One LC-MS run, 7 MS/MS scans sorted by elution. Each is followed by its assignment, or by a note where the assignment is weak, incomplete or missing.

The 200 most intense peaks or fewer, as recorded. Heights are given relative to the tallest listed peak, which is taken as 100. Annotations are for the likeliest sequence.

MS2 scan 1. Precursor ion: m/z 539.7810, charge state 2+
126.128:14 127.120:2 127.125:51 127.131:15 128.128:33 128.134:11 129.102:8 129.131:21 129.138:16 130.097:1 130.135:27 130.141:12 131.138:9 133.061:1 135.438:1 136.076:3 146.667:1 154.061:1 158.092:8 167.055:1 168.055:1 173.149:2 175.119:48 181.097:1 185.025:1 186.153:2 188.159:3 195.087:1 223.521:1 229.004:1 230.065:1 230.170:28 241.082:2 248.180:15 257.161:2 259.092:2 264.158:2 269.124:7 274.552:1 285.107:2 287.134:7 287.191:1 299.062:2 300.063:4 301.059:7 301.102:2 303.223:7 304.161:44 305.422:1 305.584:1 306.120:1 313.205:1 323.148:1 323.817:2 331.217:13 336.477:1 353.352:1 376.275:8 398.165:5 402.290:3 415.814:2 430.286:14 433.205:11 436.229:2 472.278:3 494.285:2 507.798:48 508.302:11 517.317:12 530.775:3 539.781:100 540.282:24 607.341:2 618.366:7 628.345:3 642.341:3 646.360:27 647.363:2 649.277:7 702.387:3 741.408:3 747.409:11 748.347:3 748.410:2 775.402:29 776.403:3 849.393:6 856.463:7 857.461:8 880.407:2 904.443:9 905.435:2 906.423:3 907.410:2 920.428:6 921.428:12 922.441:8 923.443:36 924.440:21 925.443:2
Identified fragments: 175.119 (y1+ +R) | 304.161 (y2+ +E) | 433.205 (y3+ +E) | 649.277 (y5+ +SE) | 748.347 (y6+ +V) | 331.217 (b1+ +[+229.1629]-T) | 430.286 (b2+ +V) | 517.317 (b3+ +S) | 646.360 (b4+ +E) | 775.402 (b5+ +E) | 904.443 (b6+ +E) | 158.092 (y1-NH3+) | 287.134 (y2-NH3+) | 628.345 (b4-H2O+) | 303.223 (a1+) | 402.290 (a2+) | 618.366 (a4+) | 747.409 (a5+) | 530.775 (precursor-H2O++) | 539.781 (precursor++) | 241.082 (int EE-H2O) | 259.092 (int EE) | 230.170 (intact tag) | 126.128 (tag reporter) | 127.120 (tag reporter) | 127.125 (tag reporter) | 127.131 (tag reporter) | 128.128 (tag reporter) | 128.134 (tag reporter) | 129.131 (tag reporter) | 129.138 (tag reporter) | 130.135 (tag reporter) | 130.141 (tag reporter) | 131.138 (tag reporter) | 540.282 (precursor++ M+1) | 647.363 (b4+ M+1) | 748.410 (a5+ M+1) | 776.403 (b5+ M+1)
Possible sequences:
* [+229.1629]-TVSEEER	confident
Residues whose order the peaks leave open: none

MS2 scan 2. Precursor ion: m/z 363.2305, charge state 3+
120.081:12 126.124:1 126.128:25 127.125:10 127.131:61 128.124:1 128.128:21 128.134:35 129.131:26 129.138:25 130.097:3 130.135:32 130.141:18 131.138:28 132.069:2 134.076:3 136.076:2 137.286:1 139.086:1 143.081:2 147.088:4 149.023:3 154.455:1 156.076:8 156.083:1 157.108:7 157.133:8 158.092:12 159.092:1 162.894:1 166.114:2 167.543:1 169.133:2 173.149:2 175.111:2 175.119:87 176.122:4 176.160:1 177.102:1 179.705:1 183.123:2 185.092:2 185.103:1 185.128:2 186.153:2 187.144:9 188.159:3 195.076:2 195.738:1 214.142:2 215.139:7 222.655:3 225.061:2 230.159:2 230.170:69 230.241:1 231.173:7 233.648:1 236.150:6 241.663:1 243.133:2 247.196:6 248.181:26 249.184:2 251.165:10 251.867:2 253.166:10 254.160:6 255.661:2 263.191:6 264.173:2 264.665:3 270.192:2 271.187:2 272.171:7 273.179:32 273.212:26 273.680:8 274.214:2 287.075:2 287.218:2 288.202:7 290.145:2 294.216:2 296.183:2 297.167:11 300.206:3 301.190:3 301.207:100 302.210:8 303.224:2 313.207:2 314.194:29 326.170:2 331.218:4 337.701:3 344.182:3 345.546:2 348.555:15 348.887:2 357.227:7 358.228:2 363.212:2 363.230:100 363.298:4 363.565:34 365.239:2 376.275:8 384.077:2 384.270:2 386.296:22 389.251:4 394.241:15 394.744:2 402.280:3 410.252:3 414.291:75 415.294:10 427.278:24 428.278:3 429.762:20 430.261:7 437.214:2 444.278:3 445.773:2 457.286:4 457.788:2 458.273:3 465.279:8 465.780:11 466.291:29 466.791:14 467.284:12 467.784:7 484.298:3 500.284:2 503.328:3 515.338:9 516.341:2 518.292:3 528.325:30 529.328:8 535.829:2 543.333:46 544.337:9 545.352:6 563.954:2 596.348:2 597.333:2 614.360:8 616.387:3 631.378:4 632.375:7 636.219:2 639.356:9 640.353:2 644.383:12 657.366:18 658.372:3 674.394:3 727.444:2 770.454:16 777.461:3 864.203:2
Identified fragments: 175.119 (y1+ +R) | 331.218 (y2+ +R) | 166.114 (y2++) | 222.655 (y3++ +L) | 545.352 (y4+ +T) | 273.179 (y4++) | 674.394 (y5+ +E) | 337.701 (y5++) | 394.241 (y6++ +L) | 301.207 (b1+ +[+229.1629]-A) | 414.291 (b2+ +L) | 543.333 (b3+ +E) | 644.383 (b4+ +T) | 457.286 (b6++ +LR) | 157.108 (y1-H2O+) | 158.092 (y1-NH3+) | 313.207 (y2-H2O+) | 314.194 (y2-NH3+) | 427.278 (y3-NH3+) | 214.142 (y3-NH3++) | 528.325 (y4-NH3+) | 264.173 (y4-H2O++) | 264.665 (y4-NH3++) | 657.366 (y5-NH3+) | 770.454 (y6-NH3+) | 273.212 (a1+) | 386.296 (a2+) | 515.338 (a3+) | 616.387 (a4+) | 357.227 (precursor-H2O+++) | 363.230 (precursor+++) | 187.144 (int TL-CO) | 215.139 (int TL) | 243.133 (int LE) | 270.192 (int LR) | 326.170 (int LET-H2O) | 344.182 (int LET) | 500.284 (int ETLR) | 230.170 (intact tag) | 126.124 (tag reporter) | 126.128 (tag reporter) | 127.125 (tag reporter) | 127.131 (tag reporter) | 128.124 (tag reporter) | 128.128 (tag reporter) | 128.134 (tag reporter) | 129.131 (tag reporter) | 129.138 (tag reporter) | 130.135 (tag reporter) | 130.141 (tag reporter) | 131.138 (tag reporter) | 176.122 (y1+ M+1) | 231.173 (intact tag M+1) | 273.680 (y4++ M+1) | 274.214 (a1+ M+1) | 302.210 (b1+ M+1) | 363.565 (precursor+++ M+1) | 394.744 (y6++ M+1) | 415.294 (b2+ M+1) | 428.278 (y3-NH3+ M+1) | 457.788 (b6++ M+1) | 516.341 (a3+ M+1) | 529.328 (y4-NH3+ M+1) | 544.337 (b3+ M+1) | 658.372 (y5-NH3+ M+1)
Possible sequences:
* [+229.1629]-ALETLRR	likely
* [+229.1629]-AIETLRR	unlikely
I/L variants: identical fragment masses.

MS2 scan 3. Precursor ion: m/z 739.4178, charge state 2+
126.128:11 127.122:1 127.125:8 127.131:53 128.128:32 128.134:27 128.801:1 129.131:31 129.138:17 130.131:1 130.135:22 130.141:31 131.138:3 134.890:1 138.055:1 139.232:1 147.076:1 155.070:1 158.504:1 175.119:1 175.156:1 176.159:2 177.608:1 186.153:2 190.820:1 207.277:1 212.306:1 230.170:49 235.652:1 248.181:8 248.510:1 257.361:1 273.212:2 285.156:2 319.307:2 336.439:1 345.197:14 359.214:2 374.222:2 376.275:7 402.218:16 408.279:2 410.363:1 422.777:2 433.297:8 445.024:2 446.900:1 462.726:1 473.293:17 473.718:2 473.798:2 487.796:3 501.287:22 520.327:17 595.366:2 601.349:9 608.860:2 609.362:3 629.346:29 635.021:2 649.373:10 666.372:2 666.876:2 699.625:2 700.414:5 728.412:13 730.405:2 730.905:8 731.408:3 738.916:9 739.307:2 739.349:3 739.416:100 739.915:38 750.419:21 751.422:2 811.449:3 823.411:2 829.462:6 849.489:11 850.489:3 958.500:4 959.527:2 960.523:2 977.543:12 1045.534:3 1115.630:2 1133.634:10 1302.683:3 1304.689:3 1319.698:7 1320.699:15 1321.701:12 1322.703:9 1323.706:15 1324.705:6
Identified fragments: 376.275 (y1+ +K[+229.1629]) | 433.297 (y2+ +G) | 520.327 (y3+ +S) | 649.373 (y4+ +E) | 750.419 (y5+ +T) | 849.489 (y6+ +V) | 977.543 (y7+ +Q) | 1133.634 (y9+ +GV) | 345.197 (b1+ +[+229.1629]-D) | 402.218 (b2+ +G) | 501.287 (b3+ +V) | 629.346 (b4+ +Q) | 728.412 (b5+ +V) | 829.462 (b6+ +T) | 958.500 (b7+ +E) | 1045.534 (b8+ +S) | 959.527 (y7-H2O+) | 960.523 (y7-NH3+) | 1115.630 (y9-H2O+) | 811.449 (b6-H2O+) | 374.222 (a2+) | 473.293 (a3+) | 601.349 (a4+) | 700.414 (a5+) | 730.405 (precursor-H2O++) | 730.905 (precursor-NH3++) | 739.416 (precursor++) | 285.156 (int GVQ) | 230.170 (intact tag) | 126.128 (tag reporter) | 127.122 (tag reporter) | 127.125 (tag reporter) | 127.131 (tag reporter) | 128.128 (tag reporter) | 128.134 (tag reporter) | 129.131 (tag reporter) | 129.138 (tag reporter) | 130.131 (tag reporter) | 130.135 (tag reporter) | 130.141 (tag reporter) | 131.138 (tag reporter) | 731.408 (precursor-NH3++ M+1) | 739.915 (precursor++ M+1) | 751.422 (y5+ M+1) | 850.489 (y6+ M+1)
Possible sequences:
* [+229.1629]-DGVQVTESGK[+229.1629]	confident
Residues whose order the peaks leave open: none

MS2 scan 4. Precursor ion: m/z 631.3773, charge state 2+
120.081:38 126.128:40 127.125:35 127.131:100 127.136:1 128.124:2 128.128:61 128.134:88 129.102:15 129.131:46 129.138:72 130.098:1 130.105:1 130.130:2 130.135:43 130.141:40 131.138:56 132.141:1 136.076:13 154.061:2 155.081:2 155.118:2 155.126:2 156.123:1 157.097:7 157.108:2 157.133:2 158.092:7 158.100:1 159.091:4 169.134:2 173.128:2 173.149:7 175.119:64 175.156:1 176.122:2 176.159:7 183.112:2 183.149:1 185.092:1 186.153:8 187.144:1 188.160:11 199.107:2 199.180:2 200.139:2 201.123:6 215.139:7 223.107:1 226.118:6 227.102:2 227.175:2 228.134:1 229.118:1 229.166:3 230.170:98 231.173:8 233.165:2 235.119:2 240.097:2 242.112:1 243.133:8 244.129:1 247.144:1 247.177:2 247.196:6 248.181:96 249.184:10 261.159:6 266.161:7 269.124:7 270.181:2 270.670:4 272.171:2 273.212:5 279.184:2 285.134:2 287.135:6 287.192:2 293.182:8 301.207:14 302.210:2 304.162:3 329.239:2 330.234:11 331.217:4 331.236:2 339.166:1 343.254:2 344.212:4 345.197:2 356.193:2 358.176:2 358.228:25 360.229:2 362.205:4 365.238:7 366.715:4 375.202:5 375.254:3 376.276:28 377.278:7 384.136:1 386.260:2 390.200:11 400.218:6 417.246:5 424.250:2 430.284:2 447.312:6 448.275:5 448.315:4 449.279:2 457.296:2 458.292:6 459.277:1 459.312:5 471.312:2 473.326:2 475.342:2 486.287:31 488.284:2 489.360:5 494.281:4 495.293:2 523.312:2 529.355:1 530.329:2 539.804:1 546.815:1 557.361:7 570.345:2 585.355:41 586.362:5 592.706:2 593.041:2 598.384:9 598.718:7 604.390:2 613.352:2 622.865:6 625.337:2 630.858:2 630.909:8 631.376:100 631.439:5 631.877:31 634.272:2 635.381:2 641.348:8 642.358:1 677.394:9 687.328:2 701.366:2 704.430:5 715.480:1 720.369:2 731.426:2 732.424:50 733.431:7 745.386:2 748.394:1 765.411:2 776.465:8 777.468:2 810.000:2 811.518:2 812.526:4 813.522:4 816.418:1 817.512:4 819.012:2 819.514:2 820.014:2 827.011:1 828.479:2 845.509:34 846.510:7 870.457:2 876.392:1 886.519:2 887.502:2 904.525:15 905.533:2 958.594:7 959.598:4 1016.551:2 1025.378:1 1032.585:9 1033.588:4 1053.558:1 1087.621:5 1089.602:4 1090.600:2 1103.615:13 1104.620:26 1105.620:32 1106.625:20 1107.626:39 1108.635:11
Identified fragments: 175.119 (y1+ +R) | 304.162 (y2+ +E) | 417.246 (y3+ +L) | 530.329 (y4+ +L) | 677.394 (y5+ +F) | 776.465 (y6+ +V) | 904.525 (y7+ +Q) | 358.228 (b1+ +[+229.1629]-Q) | 486.287 (b2+ +Q) | 585.355 (b3+ +V) | 732.424 (b4+ +F) | 845.509 (b5+ +L) | 958.594 (b6+ +L) | 157.108 (y1-H2O+) | 158.092 (y1-NH3+) | 287.135 (y2-NH3+) | 400.218 (y3-NH3+) | 886.519 (y7-H2O+) | 887.502 (y7-NH3+) | 828.479 (b5-NH3+) | 330.234 (a1+) | 458.292 (a2+) | 557.361 (a3+) | 704.430 (a4+) | 817.512 (a5+) | 622.865 (precursor-NH3++) | 631.376 (precursor++) | 360.229 (int VFL) | 375.202 (int QVF) | 488.284 (int QVFL) | 120.081 (Imm-F) | 230.170 (intact tag) | 126.128 (tag reporter) | 127.125 (tag reporter) | 127.131 (tag reporter) | 127.136 (tag reporter) | 128.124 (tag reporter) | 128.128 (tag reporter) | 128.134 (tag reporter) | 129.131 (tag reporter) | 129.138 (tag reporter) | 130.130 (tag reporter) | 130.135 (tag reporter) | 130.141 (tag reporter) | 131.138 (tag reporter) | 132.141 (tag reporter M+1) | 176.122 (y1+ M+1) | 231.173 (intact tag M+1) | 331.236 (a1+ M+1) | 586.362 (b3+ M+1) | 631.877 (precursor++ M+1) | 733.431 (b4+ M+1) | 777.468 (y6+ M+1) | 846.510 (b5+ M+1) | 905.533 (y7+ M+1) | 959.598 (b6+ M+1)
Possible sequences:
* [+229.1629]-QQVFLLER	confident
Residues whose order the peaks leave open: none

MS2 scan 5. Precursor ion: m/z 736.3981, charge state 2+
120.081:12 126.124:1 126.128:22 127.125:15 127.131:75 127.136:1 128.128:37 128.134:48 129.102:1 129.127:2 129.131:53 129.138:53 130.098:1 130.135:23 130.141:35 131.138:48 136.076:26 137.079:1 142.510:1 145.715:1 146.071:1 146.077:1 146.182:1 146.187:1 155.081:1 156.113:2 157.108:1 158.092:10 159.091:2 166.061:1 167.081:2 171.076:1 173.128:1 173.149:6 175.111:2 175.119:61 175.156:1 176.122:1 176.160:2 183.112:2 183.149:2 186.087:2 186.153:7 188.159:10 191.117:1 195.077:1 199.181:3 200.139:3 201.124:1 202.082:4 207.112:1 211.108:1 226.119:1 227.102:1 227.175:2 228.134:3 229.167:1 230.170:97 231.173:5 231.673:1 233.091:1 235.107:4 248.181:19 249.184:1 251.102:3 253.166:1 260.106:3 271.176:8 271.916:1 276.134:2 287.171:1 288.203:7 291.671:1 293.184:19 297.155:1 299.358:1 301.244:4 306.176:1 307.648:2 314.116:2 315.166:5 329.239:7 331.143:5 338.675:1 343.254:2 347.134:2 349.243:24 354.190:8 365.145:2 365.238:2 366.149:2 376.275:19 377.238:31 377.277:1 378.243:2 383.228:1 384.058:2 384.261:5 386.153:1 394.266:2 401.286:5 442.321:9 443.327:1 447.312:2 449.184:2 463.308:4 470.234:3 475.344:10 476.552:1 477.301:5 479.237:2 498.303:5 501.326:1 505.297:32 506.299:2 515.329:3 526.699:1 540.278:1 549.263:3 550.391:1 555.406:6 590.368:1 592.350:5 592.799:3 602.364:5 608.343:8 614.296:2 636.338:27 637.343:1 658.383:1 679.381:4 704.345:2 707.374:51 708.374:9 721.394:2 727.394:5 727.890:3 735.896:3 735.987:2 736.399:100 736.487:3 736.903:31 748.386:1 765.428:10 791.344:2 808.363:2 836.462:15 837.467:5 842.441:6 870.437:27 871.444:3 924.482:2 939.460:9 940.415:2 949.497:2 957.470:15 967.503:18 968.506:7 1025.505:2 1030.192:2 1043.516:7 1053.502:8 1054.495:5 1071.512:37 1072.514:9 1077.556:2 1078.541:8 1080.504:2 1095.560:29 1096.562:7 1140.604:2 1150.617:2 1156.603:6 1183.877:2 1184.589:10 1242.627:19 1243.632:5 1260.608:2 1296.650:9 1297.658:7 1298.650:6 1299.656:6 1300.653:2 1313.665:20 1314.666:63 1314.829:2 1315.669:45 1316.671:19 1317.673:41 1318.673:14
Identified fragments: 175.119 (y1+ +R) | 288.203 (y2+ +L) | 401.286 (y3+ +L) | 515.329 (y4+ +N) | 602.364 (y5+ +S) | 765.428 (y6+ +Y) | 836.462 (y7+ +A) | 967.503 (y8+ +M) | 1095.560 (y9+ +Q) | 377.238 (b1+ +[+229.1629]-F) | 505.297 (b2+ +Q) | 636.338 (b3+ +M) | 707.374 (b4+ +A) | 870.437 (b5+ +Y) | 957.470 (b6+ +S) | 1071.512 (b7+ +N) | 1184.589 (b8+ +L) | 157.108 (y1-H2O+) | 158.092 (y1-NH3+) | 271.176 (y2-NH3+) | 384.261 (y3-NH3+) | 498.303 (y4-NH3+) | 949.497 (y8-H2O+) | 1077.556 (y9-H2O+) | 1078.541 (y9-NH3+) | 939.460 (b6-H2O+) | 1053.502 (b7-H2O+) | 349.243 (a1+) | 477.301 (a2+) | 608.343 (a3+) | 679.381 (a4+) | 842.441 (a5+) | 1043.516 (a7+) | 1156.603 (a8+) | 727.394 (precursor-H2O++) | 736.399 (precursor++) | 199.181 (int LL-CO) | 200.139 (int NL-CO) | 202.082 (int SN) | 207.112 (int AY-CO) | 227.175 (int LL) | 228.134 (int NL) | 233.091 (int YS-H2O) | 235.107 (int AY) | 251.102 (int YS) | 260.106 (int QM) | 297.155 (int SNL-H2O) | 315.166 (int SNL) | 331.143 (int QMA) | 347.134 (int YSN-H2O) | 365.145 (int YSN) | 366.149 (int MAY) | 120.081 (Imm-F) | 136.076 (Imm-Y) | 230.170 (intact tag) | 126.124 (tag reporter) | 126.128 (tag reporter) | 127.125 (tag reporter) | 127.131 (tag reporter) | 127.136 (tag reporter) | 128.128 (tag reporter) | 128.134 (tag reporter) | 129.127 (tag reporter) | 129.131 (tag reporter) | 129.138 (tag reporter) | 130.135 (tag reporter) | 130.141 (tag reporter) | 131.138 (tag reporter) | 137.079 (Imm-Y M+1) | 176.122 (y1+ M+1) | 231.173 (intact tag M+1) | 378.243 (b1+ M+1) | 506.299 (b2+ M+1) | 637.343 (b3+ M+1) | 708.374 (b4+ M+1) | 727.890 (precursor-H2O++ M+1) | 736.903 (precursor++ M+1) | 837.467 (y7+ M+1) | 871.444 (b5+ M+1) | 968.506 (y8+ M+1) | 1072.514 (b7+ M+1) | 1096.562 (y9+ M+1)
Possible sequences:
* [+229.1629]-FQMAYSNLLR	confident
Residues whose order the peaks leave open: none

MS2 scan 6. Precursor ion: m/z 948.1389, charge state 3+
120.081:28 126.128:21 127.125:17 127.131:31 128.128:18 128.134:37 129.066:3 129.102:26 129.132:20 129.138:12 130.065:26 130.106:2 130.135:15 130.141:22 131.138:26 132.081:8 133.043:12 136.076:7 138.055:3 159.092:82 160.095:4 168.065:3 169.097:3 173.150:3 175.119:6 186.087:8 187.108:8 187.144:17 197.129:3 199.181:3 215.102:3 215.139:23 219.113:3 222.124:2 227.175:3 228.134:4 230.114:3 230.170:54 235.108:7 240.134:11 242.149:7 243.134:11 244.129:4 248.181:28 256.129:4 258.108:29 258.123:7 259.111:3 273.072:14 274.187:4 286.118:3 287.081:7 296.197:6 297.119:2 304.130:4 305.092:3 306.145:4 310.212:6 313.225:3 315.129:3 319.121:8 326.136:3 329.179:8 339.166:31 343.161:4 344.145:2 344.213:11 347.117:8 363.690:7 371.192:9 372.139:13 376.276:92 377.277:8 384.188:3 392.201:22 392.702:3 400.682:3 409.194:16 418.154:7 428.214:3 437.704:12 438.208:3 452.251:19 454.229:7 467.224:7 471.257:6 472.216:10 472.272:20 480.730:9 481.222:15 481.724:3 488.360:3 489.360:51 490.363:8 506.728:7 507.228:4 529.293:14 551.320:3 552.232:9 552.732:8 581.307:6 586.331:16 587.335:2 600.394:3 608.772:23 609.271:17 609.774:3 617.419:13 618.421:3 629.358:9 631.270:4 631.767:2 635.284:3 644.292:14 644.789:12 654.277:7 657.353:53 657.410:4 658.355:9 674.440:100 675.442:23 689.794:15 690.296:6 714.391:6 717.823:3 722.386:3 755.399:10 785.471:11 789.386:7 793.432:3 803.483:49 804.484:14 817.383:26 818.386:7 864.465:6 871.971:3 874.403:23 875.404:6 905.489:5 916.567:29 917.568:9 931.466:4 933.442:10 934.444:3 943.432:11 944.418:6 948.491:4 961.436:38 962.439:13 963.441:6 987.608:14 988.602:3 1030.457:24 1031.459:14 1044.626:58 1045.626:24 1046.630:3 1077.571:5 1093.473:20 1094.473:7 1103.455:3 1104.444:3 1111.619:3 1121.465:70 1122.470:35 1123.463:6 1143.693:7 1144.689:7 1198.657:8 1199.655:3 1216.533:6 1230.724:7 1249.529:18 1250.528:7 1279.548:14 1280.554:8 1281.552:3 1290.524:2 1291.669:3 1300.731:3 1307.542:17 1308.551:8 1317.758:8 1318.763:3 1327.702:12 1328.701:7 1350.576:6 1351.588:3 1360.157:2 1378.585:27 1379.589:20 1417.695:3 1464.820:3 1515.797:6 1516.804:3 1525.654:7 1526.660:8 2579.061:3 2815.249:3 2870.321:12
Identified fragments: 376.276 (y1+ +K[+229.1629]) | 489.360 (y2+ +L) | 617.419 (y3+ +Q) | 674.440 (y4+ +G) | 803.483 (y5+ +E) | 916.567 (y6+ +L) | 987.608 (y7+ +A) | 1044.626 (y8+ +G) | 1143.693 (y9+ +V) | 1230.724 (y10+ +S) | 1317.758 (y11+ +S) | 1464.820 (y12+ +F) | 344.213 (b1+ +[+229.1629]-N) | 472.272 (b2+ +Q) | 529.293 (b3+ +G) | 657.353 (b4+ +Q) | 817.383 (b5+ +C[+57.0215]) | 874.403 (b6+ +G) | 961.436 (b7+ +S) | 1121.465 (b8+ +C[+57.0215]) | 1307.542 (b9+ +W) | 1378.585 (b10+ +A) | 1525.654 (b11+ +F) | 600.394 (y3-NH3+) | 657.410 (y4-NH3+) | 785.471 (y5-H2O+) | 1300.731 (y11-NH3+) | 943.432 (b7-H2O+) | 944.418 (b7-NH3+) | 1103.455 (b8-H2O+) | 1104.444 (b8-NH3+) | 1290.524 (b9-NH3+) | 629.358 (a4+) | 789.386 (a5+) | 933.442 (a7+) | 1093.473 (a8+) | 1279.548 (a9+) | 129.066 (int GA) | 169.097 (int SV-H2O) | 186.087 (int QG) | 187.108 (int SV) | 215.139 (int LE-CO) | 219.113 (int AF) | 228.134 (int VGA) | 235.108 (int FS) | 242.149 (int QL) | 243.134 (int LE) | 244.129 (int SVG) | 258.123 (int WA) | 287.081 (int C[+57.0215]GS-H2O) | 297.119 (int EGQ-H2O) | 305.092 (int C[+57.0215]GS) | 306.145 (int AFS) | 315.129 (int EGQ) | 319.121 (int C[+57.0215]W-CO) | 347.117 (int C[+57.0215]W) | 371.192 (int GALE) | 418.154 (int C[+57.0215]WA) | 428.214 (int LEGQ) | 120.081 (Imm-F) | 133.043 (Imm-C(cam)) | 159.092 (Imm-W) | 230.170 (intact tag) | 126.128 (tag reporter) | 127.125 (tag reporter) | 127.131 (tag reporter) | 128.128 (tag reporter) | 128.134 (tag reporter) | 129.132 (tag reporter) | 129.138 (tag reporter) | 130.135 (tag reporter) | 130.141 (tag reporter) | 131.138 (tag reporter) | 160.095 (Imm-W M+1) | 377.277 (y1+ M+1) | 490.363 (y2+ M+1) | 618.421 (y3+ M+1) | 658.355 (b4+ M+1) | 675.442 (y4+ M+1) | 804.484 (y5+ M+1) | 818.386 (b5+ M+1) | 875.404 (b6+ M+1) | 917.568 (y6+ M+1) | 934.444 (a7+ M+1) | 962.439 (b7+ M+1) | 963.441 (b7+ M+2) | 1045.626 (y8+ M+1) | 1046.630 (y8+ M+2) | 1094.473 (a8+ M+1) | 1122.470 (b8+ M+1) | 1144.689 (y9+ M+1) | 1280.554 (a9+ M+1) | 1281.552 (a9+ M+2) | 1308.551 (b9+ M+1) | 1318.763 (y11+ M+1) | 1379.589 (b10+ M+1) | 1526.660 (b11+ M+1)
Possible sequences:
* [+229.1629]-NQGQC[+57.0215]GSC[+57.0215]WAFSSVGALEGQLK[+229.1629]	confident
Residues whose order the peaks leave open: none

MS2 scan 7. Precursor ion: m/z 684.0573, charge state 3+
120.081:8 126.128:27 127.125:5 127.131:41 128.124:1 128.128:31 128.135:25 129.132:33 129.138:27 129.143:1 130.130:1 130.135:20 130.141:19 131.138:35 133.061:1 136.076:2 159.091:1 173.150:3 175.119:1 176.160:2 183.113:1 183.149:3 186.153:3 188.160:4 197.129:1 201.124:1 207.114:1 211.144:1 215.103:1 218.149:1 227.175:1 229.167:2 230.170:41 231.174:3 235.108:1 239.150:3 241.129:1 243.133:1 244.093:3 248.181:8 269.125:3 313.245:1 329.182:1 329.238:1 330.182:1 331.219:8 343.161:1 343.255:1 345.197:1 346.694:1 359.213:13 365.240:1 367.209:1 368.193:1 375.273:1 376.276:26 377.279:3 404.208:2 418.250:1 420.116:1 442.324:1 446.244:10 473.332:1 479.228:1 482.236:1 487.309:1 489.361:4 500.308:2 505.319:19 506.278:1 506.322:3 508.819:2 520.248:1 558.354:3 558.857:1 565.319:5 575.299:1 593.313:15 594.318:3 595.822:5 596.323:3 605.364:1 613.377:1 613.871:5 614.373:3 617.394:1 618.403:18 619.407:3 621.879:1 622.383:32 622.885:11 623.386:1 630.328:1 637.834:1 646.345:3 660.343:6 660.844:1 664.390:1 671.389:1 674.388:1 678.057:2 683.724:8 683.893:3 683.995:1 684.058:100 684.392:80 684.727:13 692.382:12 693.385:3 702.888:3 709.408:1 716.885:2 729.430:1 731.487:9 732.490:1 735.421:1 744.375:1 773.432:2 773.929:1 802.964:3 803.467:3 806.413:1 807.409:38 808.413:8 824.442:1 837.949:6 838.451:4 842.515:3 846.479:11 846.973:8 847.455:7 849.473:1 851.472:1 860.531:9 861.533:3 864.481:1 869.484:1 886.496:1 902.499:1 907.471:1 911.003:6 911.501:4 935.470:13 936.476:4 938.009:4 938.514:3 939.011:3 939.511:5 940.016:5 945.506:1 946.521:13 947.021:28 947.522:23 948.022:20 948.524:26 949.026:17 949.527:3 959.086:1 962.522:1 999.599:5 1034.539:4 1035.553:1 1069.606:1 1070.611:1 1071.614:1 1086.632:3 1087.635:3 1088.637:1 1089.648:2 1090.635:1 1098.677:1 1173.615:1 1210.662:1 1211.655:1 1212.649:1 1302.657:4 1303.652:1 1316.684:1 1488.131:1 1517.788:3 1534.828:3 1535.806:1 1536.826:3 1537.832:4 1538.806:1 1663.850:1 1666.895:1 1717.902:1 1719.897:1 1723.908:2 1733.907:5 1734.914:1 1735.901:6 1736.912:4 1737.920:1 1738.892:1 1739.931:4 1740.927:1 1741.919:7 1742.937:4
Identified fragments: 376.276 (y1+ +K[+229.1629]) | 505.319 (y2+ +E) | 618.403 (y3+ +I) | 731.487 (y4+ +I) | 860.531 (y5+ +E) | 508.819 (y6++ +R) | 558.354 (y7++ +V) | 622.383 (y8++ +Q) | 729.430 (y10++ +VD) | 802.964 (y11++ +F) | 846.479 (y12++ +S) | 359.213 (b1+ +[+229.1629]-E) | 446.244 (b2+ +S) | 593.313 (b3+ +F) | 692.382 (b4+ +V) | 807.409 (b5+ +D) | 935.470 (b6+ +Q) | 1034.539 (b7+ +V) | 595.822 (b8++ +R) | 660.343 (b9++ +E) | 716.885 (b10++ +I) | 773.432 (b11++ +I) | 837.949 (b12++ +E) | 487.309 (y2-H2O+) | 842.515 (y5-H2O+) | 999.599 (y6-NH3+) | 500.308 (y6-NH3++) | 1098.677 (y7-NH3+) | 613.377 (y8-H2O++) | 613.871 (y8-NH3++) | 671.389 (y9-NH3++) | 575.299 (b3-H2O+) | 1173.615 (b8-NH3+) | 1302.657 (b9-NH3+) | 331.219 (a1+) | 418.250 (a2+) | 565.319 (a3+) | 664.390 (a4+) | 907.471 (a6+) | 678.057 (precursor-H2O+++) | 684.058 (precursor+++) | 207.114 (int SF-CO) | 215.103 (int VD) | 227.175 (int II) | 235.108 (int SF) | 243.133 (int EI) | 244.093 (int DQ) | 343.161 (int VDQ) | 120.081 (Imm-F) | 230.170 (intact tag) | 126.128 (tag reporter) | 127.125 (tag reporter) | 127.131 (tag reporter) | 128.124 (tag reporter) | 128.128 (tag reporter) | 128.135 (tag reporter) | 129.132 (tag reporter) | 129.138 (tag reporter) | 129.143 (tag reporter) | 130.130 (tag reporter) | 130.135 (tag reporter) | 130.141 (tag reporter) | 131.138 (tag reporter) | 231.174 (intact tag M+1) | 377.279 (y1+ M+1) | 506.322 (y2+ M+1) | 558.857 (y7++ M+1) | 594.318 (b3+ M+1) | 596.323 (b8++ M+1) | 614.373 (y8-NH3++ M+1) | 619.407 (y3+ M+1) | 622.885 (y8++ M+1) | 623.386 (y8++ M+2) | 660.844 (b9++ M+1) | 684.392 (precursor+++ M+1) | 684.727 (precursor+++ M+2) | 693.385 (b4+ M+1) | 732.490 (y4+ M+1) | 773.929 (b11++ M+1) | 803.467 (y11++ M+1) | 808.413 (b5+ M+1) | 838.451 (b12++ M+1) | 861.533 (y5+ M+1) | 936.476 (b6+ M+1) | 1303.652 (b9-NH3+ M+1)
Possible sequences:
* [+229.1629]-ESFVDQVREIIEK[+229.1629]	confident
Residues whose order the peaks leave open: none

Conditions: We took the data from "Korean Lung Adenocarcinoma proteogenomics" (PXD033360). Sample organism: Homo sapiens. Conditions of this sample: material: lung tissue; clinical group: never-smoker lung adenocarcinoma without EGFR or ALK alteration; extract: tryptic peptides, high-pH reversed-phase fraction, global proteome; fraction: 24. Proteins were cut into peptides with trypsin. Instrument: Q Exactive; fragmentation: HCD.